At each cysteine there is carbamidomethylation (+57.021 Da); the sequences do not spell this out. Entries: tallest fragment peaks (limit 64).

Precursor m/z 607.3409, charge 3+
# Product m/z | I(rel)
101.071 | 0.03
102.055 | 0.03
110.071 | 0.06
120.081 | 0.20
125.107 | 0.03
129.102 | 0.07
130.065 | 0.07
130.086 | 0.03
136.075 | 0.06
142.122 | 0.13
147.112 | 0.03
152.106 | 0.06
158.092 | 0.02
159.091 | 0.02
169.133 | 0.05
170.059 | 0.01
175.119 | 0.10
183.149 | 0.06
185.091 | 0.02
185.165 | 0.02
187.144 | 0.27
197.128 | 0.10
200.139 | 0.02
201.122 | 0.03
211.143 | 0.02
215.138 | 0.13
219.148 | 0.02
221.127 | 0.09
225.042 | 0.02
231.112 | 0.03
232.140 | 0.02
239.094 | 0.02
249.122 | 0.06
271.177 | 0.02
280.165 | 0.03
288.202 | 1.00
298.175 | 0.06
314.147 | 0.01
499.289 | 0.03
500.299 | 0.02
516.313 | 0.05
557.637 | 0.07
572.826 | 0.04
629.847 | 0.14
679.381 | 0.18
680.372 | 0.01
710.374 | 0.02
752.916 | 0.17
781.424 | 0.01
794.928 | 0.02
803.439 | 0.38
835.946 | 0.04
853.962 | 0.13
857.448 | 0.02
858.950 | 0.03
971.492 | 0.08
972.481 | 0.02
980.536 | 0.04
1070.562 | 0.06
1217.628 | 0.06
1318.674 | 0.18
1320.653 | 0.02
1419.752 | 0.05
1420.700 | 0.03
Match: LTTFVNFPLRDLDLR - 99%
Chemical formula: C84H134N22O23
Monoisotopic mass: 1818.9992 Da
Mass error: +0.9 ppm
Matched intensity: 66%
Backbone bonds with an ion: 10 of 14
Measured neutral mass: 1819.001 Da
Order taken from the database: P8-D11, L12-D13
Fragment matches:
| m/z | ion |
|---|---|
| 120.081 | F immonium |
| 158.092 | y1-NH3 |
| 175.119 | y1 |
| 183.149 | internal-PL-CO |
| 187.144 | a2 |
| 197.128 | b2-H2O |
| 211.143 | internal-PL |
| 215.138 | b2 |
| 221.127 | internal-TF-CO |
| 231.112 | internal-TF-H2O |
| 249.122 | internal-TF |
| 271.177 | y2-NH3 |
| 288.202 | y2 |
| 298.175 | b3-H2O |
| 499.289 | y8^2+ |
| 516.313 | y4 |
| 572.826 | y9^2+ |
| 629.847 | y10^2+ |
| 679.381 | y11^2+ |
| 752.916 | y12^2+ |
| 794.928 | y13-NH3^2+ |
| 803.439 | y13^2+ |
| 853.962 | y14^2+ |

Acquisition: Species of origin: Homo sapiens. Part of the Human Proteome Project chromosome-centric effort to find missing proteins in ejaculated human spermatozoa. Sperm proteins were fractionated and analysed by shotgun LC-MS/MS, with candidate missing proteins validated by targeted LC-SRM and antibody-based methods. Experimental condition: material: ejaculated spermatozoa. Digestion of the proteins employed trypsin. For these spectra the fragmentation method was HCD.